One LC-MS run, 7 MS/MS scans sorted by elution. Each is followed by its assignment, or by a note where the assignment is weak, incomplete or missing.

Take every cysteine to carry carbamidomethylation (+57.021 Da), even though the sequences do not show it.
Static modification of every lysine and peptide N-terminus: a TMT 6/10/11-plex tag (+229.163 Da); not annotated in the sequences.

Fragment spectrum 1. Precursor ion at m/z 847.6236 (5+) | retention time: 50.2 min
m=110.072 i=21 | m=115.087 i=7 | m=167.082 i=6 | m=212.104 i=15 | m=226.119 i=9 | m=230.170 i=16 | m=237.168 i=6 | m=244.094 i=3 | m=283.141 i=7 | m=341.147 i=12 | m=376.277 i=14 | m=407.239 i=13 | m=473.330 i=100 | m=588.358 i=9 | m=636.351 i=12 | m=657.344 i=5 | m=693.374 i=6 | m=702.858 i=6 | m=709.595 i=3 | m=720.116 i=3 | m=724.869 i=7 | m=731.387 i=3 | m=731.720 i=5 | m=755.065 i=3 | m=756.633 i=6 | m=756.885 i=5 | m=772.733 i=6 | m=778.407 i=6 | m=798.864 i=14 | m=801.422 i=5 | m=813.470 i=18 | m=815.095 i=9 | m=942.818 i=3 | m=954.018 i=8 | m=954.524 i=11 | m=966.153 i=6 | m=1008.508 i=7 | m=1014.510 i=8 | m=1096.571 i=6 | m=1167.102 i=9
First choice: KSESEEKSAQDGNNAS[Phospho]PSHTASQPNAPQDPK picked at isotope +1 20%; else KSESEEKSAQDGNNASPSHTAS[Phospho]QPNAPQDPK picked at isotope +1 15%; else KSESEEKSAQDGNNASPSHT[Phospho]ASQPNAPQDPK picked at isotope +1 15%; else KSESEEKSAQDGNNAS[Phospho]PSHTASQPN[Deamidated]APQDPK 10%
Annotated peaks, taking the likeliest candidate:
- 376.277: y1
- 473.330: y2
- 237.168: y2^2
- 588.358: y3
- 813.470: y5
- 407.239: y5^2
- 954.018: b11^2
- 636.351: b11^3
- 693.374: b13^3
- 1096.571: b14^2
- 731.387: b14^3
- 755.065: b15^3
- 801.422: y13-H2O^2
- 212.104: PN internal
- 226.119: QP internal
- 244.094: QD internal
- 283.141: PNA internal
- 341.147: PQD internal
- 110.072: imm H
- 230.170: whole tag
- 731.720: b14^3 13C
- 954.524: b11^2 13C

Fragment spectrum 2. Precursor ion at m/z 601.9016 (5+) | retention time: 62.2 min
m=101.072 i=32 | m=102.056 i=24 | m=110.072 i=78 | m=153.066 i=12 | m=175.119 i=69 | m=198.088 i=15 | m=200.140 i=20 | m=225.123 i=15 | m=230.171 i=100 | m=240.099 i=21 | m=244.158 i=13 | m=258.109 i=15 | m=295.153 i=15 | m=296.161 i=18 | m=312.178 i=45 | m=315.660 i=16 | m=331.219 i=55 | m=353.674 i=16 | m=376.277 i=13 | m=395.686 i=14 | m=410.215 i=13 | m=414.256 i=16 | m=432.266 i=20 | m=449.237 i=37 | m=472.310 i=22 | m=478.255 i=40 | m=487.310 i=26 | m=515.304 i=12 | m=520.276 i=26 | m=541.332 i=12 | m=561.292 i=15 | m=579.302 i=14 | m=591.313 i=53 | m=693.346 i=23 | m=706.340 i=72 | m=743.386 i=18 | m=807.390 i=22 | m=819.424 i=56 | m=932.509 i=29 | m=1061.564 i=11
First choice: TM[Oxidation]TNNLEKNS[Phospho]QEQLLDAAHHR picked at isotope +1 70%; else TM[Oxidation]TNNLEKNS[Phospho]QEQ[Deamidated]LLDAAHHR 15%; else TM[Oxidation]TNNLEKN[Deamidated]S[Phospho]QEQLLDAAHHR 10%
Annotated peaks, taking the likeliest candidate:
- 175.119: y1
- 312.178: y2
- 449.237: y3
- 225.123: y3^2
- 520.276: y4
- 591.313: y5
- 296.161: y5^2
- 706.340: y6
- 353.674: y6^2
- 819.424: y7
- 410.215: y7^2
- 932.509: y8
- 331.219: b1
- 478.255: b2
- 579.302: b3
- 693.346: b4
- 807.390: b5
- 295.153: y2-NH3
- 414.256: b2-CH4SO
- 515.304: b3-CH4SO
- 561.292: b3-H2O
- 743.386: b5-CH4SO
- 240.099: QE-H2O internal
- 258.109: QE internal
- 472.310: KN internal
- 487.310: EK internal
- 101.072: imm Q
- 102.056: imm E
- 110.072: imm H
- 230.171: whole tag

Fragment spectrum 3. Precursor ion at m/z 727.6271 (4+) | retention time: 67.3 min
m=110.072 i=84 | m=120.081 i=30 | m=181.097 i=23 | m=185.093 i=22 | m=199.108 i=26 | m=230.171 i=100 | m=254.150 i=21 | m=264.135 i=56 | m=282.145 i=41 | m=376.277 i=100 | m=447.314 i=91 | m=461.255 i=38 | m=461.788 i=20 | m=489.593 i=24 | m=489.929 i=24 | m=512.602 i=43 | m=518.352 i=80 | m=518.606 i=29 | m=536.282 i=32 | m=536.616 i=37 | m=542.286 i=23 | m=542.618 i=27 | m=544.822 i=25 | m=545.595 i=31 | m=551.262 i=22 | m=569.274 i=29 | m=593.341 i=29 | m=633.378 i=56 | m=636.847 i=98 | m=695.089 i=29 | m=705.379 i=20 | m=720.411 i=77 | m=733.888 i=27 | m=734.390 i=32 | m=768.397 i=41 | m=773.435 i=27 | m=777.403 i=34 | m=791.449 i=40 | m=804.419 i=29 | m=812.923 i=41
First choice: GKISEDS[Phospho]N[Deamidated]HGSAPPSLASDAAK 90%
Mods: phosphorylation on S7 and deamidation on N8 | Calculated mass: 2906.4631 Da | Stretches of unproven order: G1-D6, S7-S11, P13-L16
Annotated peaks:
- 376.277: y1
- 447.314: y2
- 518.352: y3
- 633.378: y4
- 720.411: y5
- 791.449: y6
- 593.341: y10^2
- 544.822: b6^2
- 551.262: b11^3
- 773.435: y6-H2O
- 636.847: b8-H3PO4^2
- 705.379: b9-H3PO4^2
- 733.888: b10-H3PO4^2
- 777.403: b11-H3PO4^2
- 812.923: b12-H3PO4^2
- 185.093: PS internal
- 264.135: PPS-H2O internal
- 282.145: PPS internal
- 110.072: imm H
- 230.171: whole tag
- 734.390: b10-H3PO4^2 13C

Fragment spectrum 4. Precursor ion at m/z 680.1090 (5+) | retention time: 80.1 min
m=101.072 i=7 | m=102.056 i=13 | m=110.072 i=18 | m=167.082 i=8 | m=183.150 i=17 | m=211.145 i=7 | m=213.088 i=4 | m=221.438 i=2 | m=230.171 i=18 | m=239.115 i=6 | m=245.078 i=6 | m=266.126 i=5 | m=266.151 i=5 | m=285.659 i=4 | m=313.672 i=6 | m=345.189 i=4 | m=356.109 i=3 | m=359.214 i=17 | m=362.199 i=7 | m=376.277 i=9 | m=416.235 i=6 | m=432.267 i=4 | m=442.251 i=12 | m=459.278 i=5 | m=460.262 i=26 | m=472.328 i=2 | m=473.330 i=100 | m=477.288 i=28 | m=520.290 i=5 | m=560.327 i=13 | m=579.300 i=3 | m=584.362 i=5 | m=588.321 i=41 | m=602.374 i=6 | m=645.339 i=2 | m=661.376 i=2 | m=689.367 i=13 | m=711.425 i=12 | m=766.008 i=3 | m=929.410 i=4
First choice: EDDAFSESGEMEGFNSGLNSGGSTNSSPK picked at isotope +1 20%; else EDDAFSESGEMEGFNSGLN[Deamidated]SGGSTNSSPK 15%; else EDDAFSESGEMEGFN[Deamidated]SGLNSGGSTNSSPK 15%; else EDDAFSESGEMEGFNSGLNSGGSTN[Deamidated]SSPK 10%
Annotated peaks, taking the likeliest candidate:
- 376.277: y1
- 473.330: y2
- 689.367: y12^2
- 359.214: b1
- 102.056: imm E
- 230.171: whole tag

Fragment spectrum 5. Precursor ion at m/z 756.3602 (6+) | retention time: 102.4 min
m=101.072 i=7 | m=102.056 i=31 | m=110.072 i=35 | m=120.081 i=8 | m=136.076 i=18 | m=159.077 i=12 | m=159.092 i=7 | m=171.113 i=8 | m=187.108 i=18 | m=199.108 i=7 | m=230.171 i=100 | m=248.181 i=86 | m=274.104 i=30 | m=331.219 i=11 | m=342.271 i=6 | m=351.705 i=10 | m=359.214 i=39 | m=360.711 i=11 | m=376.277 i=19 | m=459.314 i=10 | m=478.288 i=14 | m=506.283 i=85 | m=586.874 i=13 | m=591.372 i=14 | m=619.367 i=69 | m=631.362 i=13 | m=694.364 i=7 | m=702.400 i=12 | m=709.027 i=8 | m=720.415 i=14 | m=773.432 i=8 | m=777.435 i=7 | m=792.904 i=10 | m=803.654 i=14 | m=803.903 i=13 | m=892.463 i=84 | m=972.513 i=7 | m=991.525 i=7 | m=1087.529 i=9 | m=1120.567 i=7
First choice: EFLEELEESRGVM[Oxidation]EHLEHQAQGFPEEFRDSPDVTNR picked at isotope +1 40%; else EFLEELEESRGVM[Oxidation]EHLEHQAQGFPEEFRDSPDVTN[Deamidated]R 10%; else EFLEELEESRGVM[Oxidation]EHLEHQAQ[Deamidated]GFPEEFRDSPDVTNR 5%
Annotated peaks, taking the likeliest candidate:
- 359.214: b1
- 506.283: b2
- 619.367: b3
- 1087.529: b16^2
- 972.513: b6-H2O
- 331.219: a1
- 478.288: a2
- 591.372: a3
- 101.072: imm Q
- 102.056: imm E
- 110.072: imm H
- 120.081: imm F
- 230.171: whole tag

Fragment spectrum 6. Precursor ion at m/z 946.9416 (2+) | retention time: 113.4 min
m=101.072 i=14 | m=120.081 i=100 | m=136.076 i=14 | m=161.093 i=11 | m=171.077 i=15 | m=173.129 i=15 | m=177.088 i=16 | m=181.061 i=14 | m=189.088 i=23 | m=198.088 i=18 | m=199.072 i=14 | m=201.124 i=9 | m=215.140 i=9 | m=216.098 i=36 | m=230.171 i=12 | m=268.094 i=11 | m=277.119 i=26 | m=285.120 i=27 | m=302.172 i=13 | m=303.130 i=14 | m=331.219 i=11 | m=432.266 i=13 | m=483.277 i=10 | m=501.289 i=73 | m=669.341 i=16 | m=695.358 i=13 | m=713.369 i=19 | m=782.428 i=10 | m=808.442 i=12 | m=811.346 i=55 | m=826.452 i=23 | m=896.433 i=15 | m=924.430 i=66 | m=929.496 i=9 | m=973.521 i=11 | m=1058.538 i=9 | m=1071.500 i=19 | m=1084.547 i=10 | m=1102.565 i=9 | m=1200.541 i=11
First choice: TTS[Phospho]PDLFESQSLTSA 98%
Mods: phosphorylation on S3 | Calculated mass: 1891.8655 Da | Specificity: one end was not made by the enzyme | Stretches of unproven order: S3-D5, S9-T13, S14-A15
Annotated peaks:
- 177.088: y2
- 331.219: b1
- 432.266: b2
- 811.346: b5
- 924.430: b6
- 1071.500: b7
- 1200.541: b8
- 501.289: b3-H3PO4
- 713.369: b5-H3PO4
- 826.452: b6-H3PO4
- 973.521: b7-H3PO4
- 1102.565: b8-H3PO4
- 896.433: a6
- 161.093: TS-CO internal
- 171.077: TS-H2O internal
- 173.129: SL-CO internal
- 189.088: TS internal
- 198.088: SQ-H2O internal
- 201.124: SL internal
- 215.140: LT internal
- 216.098: SQ internal
- 277.119: FE internal
- 285.120: SQS-H2O internal
- 302.172: SLT internal
- 303.130: SQS internal
- 101.072: imm Q
- 120.081: imm F
- 230.171: whole tag

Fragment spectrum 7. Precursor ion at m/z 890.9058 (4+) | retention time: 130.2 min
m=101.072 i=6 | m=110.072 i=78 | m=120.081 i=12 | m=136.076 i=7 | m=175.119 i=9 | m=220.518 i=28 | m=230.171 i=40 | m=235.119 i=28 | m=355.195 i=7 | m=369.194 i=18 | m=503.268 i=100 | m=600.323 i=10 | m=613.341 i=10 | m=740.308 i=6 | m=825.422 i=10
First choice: ASDPHLGTLS[Phospho]PEDSELETHDM[Oxidation]FPDTIHSR picked at isotope +1 35%; else ASDPHLGTLSPEDS[Phospho]ELETHDM[Oxidation]FPDTIHSR picked at isotope +1 10%; else ASDPHLGT[Phospho]LSPEDSELETHDM[Oxidation]FPDTIHSR picked at isotope +1 10%; else ASDPHLGTLSPEDSELET[Phospho]HDM[Oxidation]FPDTIHSR picked at isotope +1 5%
Annotated peaks, taking the likeliest candidate:
- 175.119: y1
- 613.341: y5
- 825.422: y7
- 503.268: b3
- 600.323: b4
- 369.194: b5^2
- 235.119: PH internal
- 110.072: imm H
- 120.081: imm F
- 230.171: whole tag

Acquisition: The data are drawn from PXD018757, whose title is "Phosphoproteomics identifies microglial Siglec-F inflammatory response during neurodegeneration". The biological source of the sample is Mus musculus. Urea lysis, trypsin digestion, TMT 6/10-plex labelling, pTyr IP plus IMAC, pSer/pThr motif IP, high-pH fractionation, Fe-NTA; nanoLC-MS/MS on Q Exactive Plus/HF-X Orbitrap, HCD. Sample conditions: method: TMT labelled, phosphopeptide enrichment, LC-MS/MS. The peptides result from digestion with trypsin. Ions fragmented via HCD.